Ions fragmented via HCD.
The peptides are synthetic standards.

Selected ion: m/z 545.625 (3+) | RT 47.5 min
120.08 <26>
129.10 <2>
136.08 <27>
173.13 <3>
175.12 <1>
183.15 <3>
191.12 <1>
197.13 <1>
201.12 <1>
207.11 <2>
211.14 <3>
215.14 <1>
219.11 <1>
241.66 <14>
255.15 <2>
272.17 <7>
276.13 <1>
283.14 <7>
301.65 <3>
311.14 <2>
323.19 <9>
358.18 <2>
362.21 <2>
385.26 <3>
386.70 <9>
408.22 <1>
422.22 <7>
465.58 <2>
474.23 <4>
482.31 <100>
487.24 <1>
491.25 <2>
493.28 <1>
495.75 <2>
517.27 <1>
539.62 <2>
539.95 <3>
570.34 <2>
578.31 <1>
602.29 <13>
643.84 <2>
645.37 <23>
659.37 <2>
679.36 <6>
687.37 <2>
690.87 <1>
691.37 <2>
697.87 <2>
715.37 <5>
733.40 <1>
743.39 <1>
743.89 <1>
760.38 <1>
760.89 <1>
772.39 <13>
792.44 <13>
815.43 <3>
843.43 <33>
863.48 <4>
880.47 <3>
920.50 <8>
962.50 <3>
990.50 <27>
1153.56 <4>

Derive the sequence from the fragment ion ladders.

The 3+ precursor at m/z 545.625 corresponds to a neutral mass of 1633.853 Da.

y ions: C-terminus first, starting mass water plus a proton (19.018):
y1 175.12: +156.10 = R
y2 272.17: +97.05 = P
y3 385.26: +113.09 = L/I
y4 482.31: +97.05 = P
y5 645.37: +163.06 = Y
y6 792.44: +147.07 = F
y7 863.48: +71.04 = A
y8 920.50: +57.02 = G
Mass difference, last y ion to MH+: 714.36 = residues left unassigned

From the N-terminus, the b series, with one proton (1.007) as its origin:
b ion 474.23: +473.22 = residues left unassigned
b ion 602.29: +128.06 = Q
b ion 715.37: +113.08 = L/I
b ion 772.39: +57.02 = G
b ion 843.43: +71.04 = A
b ion 990.50: +147.07 = F
b ion 1153.56: +163.06 = Y

Putting the steps together: (473.22 Da)QLGAFYPLPR. This is not a full sequence. I and L are not distinguished.

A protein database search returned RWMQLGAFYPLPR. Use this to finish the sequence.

473.22 Da is RWM, whose residues add up to 473.221.
The whole peptide comes to 1633.855 Da, against 1633.853 measured.

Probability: 0.99
Marked peaks: 120.08 is imm(F) | 136.08 is imm(Y) | 175.12 is y1 | 183.15 is int. PL-CO | 191.12 is int. AF-CO | 211.14 is int. PL | 219.11 is int. AF | 241.66 is y4++ | 255.15 is y2-NH3 | 272.17 is y2 | 283.14 is int. FY-CO | 301.65 is b4++ | 311.14 is int. FY | 323.19 is y5++ | 385.26 is y3 | 386.70 is b6++ | 422.22 is b7++ | 474.23 is b3 | 482.31 is y4 | 487.24 is b8-NH3++ | 495.75 is b8++ | 539.62 is precursor-H2O+++ | 539.95 is precursor-NH3+++ | 602.29 is b4 | 645.37 is y5 | 687.37 is a5 | 715.37 is b5 | 772.39 is b6 | 792.44 is y6 | 815.43 is a7 | 843.43 is b7 | 863.48 is y7 | 920.50 is y8 | 962.50 is a8 | 990.50 is b8 | 1153.56 is b9